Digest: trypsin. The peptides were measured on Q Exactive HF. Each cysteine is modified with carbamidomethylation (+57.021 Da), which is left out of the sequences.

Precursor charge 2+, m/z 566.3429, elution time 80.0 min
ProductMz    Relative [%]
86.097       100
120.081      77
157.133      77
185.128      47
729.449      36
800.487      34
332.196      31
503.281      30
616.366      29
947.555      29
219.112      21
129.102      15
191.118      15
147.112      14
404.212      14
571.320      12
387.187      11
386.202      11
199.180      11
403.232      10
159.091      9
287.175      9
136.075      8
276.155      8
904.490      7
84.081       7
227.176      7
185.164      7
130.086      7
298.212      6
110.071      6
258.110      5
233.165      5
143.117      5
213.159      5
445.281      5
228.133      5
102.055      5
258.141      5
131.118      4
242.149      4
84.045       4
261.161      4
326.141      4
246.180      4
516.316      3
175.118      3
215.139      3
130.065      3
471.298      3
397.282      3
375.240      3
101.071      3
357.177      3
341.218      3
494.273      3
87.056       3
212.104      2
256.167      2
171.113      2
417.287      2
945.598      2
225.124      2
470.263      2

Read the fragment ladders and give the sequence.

Precursor m/z 566.3429, charge 2+, neutral mass 1130.671 Da.

Take water plus a proton (19.018) as the start and read the y series from the C-terminus:
y1 147.112: +128.094 = K
y2 276.155: +129.043 = E
y3 404.212: +128.057 = Q
y4 503.281: +99.069 = V
y5 616.366: +113.085 = L/I
y6 729.449: +113.083 = L/I
y7 800.487: +71.038 = A
y8 947.555: +147.068 = F
From the last y ion to the whole peptide (MH+): 184.12 = perhaps A + L/I (order unknown)

b ladder as read from the N-terminus, with a proton (1.007) as the base:
b2 185.128: +184.121 = perhaps A + L/I (order unknown)
b3 332.196: +147.068 = F
b4 403.232: +71.036 = A
b5 516.316: +113.084 = L/I

Result: (184.121 Da)FALLVQEK, incomplete where a mass is shown. Each L may be isoleucine.

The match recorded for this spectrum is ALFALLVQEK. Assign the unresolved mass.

- AL: calculated 184.121, observed 184.121
The whole peptide comes to 1130.670 Da, against 1130.671 measured.

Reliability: 99%
Peak labels: 84.045 immonium E-18, 84.081 immonium K-17, 86.097 immonium L/I, 101.071 immonium Q, 102.055 immonium E, 120.081 immonium F, 129.102 y1-18, 130.086 y1-17, 147.112 y1, 157.133 a2, 185.128 b2, 185.164 internal LV-28, 191.118 internal FA-28, 199.180 internal LL-28, 213.159 internal LV, 219.112 internal FA, 227.176 internal LL, 228.133 internal VQ, 233.165 internal LF-28, 258.110 internal QE, 261.161 internal LF, 276.155 y2, 298.212 internal ALL, 332.196 b3, 341.218 internal LVQ, 357.177 internal VQE, 375.240 a4, 386.202 y3-18, 387.187 y3-17, 397.282 internal ALLV, 403.232 b4, 404.212 y3, 445.281 internal LFAL, 470.263 internal LVQE, 503.281 y4, 516.316 b5, 616.366 y5, 729.449 y6, 800.487 y7, 947.555 y8